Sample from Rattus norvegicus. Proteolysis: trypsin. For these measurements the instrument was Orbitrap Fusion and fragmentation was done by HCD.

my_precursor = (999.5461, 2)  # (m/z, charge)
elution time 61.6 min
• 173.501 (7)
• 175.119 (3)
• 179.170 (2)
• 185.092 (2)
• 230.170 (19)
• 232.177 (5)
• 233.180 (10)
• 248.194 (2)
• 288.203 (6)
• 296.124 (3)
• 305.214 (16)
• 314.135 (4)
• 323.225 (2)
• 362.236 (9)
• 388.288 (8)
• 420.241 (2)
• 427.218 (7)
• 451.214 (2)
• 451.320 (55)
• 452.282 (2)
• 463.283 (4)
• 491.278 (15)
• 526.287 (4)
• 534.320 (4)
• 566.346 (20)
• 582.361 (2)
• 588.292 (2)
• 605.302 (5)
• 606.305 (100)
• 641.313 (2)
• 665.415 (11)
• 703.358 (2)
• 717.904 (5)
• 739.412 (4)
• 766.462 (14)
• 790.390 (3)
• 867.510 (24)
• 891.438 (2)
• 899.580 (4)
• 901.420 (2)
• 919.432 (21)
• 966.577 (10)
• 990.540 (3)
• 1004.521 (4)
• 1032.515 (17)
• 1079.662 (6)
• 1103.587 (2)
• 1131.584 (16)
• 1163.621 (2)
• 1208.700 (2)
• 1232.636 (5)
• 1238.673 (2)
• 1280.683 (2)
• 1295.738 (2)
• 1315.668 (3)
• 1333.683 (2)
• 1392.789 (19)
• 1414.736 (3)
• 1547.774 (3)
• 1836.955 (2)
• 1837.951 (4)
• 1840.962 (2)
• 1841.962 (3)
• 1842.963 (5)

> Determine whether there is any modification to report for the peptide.
Yes. Modification list: a TMTpro tag on the N-terminus and a TMTpro tag on K13.

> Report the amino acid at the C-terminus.
Lysine [K].

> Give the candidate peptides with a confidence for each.
[TMTpro]-GEDPSELVTTVDK[TMTpro]
Chance of being right: 99%

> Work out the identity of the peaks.
185.092 = internal PS, 296.124 = internal PSE-18, 305.214 = cleaved tag, 314.135 = internal PSE, 362.236 = b1, 427.218 = internal PSEL, 451.320 = y1, 463.283 = a2, 491.278 = b2, 526.287 = internal PSELV, 566.346 = y2, 588.292 = b3-18, 606.305 = b3, 665.415 = y3, 703.358 = b4, 766.462 = y4, 790.390 = b5, 867.510 = y5, 891.438 = a6, 901.420 = b6-18, 919.432 = b6, 966.577 = y6, 990.540 = precursor-18^2, 1004.521 = a7, 1032.515 = b7, 1079.662 = y7, 1103.587 = a8, 1131.584 = b8, 1208.700 = y8, 1232.636 = b9, 1295.738 = y9, 1315.668 = b10-18, 1333.683 = b10, 1392.789 = y10, 1414.736 = b11-18, 1547.774 = b12

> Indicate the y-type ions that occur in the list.
y1, y2, y3, y4, y5, y6, y7, y8, y9 and y10.